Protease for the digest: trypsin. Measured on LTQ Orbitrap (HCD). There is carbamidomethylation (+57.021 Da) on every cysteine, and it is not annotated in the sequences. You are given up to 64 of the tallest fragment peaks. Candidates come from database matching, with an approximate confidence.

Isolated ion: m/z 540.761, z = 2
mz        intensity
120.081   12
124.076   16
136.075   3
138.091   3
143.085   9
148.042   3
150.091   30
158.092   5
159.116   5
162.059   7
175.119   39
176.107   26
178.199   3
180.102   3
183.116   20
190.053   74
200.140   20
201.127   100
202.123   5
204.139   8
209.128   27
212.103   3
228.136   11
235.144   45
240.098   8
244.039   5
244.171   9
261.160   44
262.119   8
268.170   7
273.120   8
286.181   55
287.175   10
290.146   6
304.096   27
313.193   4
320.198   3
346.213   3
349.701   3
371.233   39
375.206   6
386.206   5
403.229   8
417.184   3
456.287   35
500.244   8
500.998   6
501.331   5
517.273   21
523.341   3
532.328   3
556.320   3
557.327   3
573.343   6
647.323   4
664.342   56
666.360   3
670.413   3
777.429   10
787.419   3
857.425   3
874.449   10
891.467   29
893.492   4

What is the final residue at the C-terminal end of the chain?
Arginine (R).

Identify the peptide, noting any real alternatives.
[Acetyl]-M[Oxidation]NLFNLDR (99%)

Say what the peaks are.
y1	175.119
y2	290.146
y3	403.229
y4	517.273
y5	664.342
y6	777.429
y7	891.467
b1	190.053
b2	304.096
b3	417.184
y1-17	158.092
y2-17	273.120
y3-17	386.206
y4-17	500.244
y7-17	874.449
b2-64	240.098
a1	162.059
int NLF	375.206
Imm-F	120.081

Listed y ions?
y1, y2, y3, y4, y5, y6 and y7.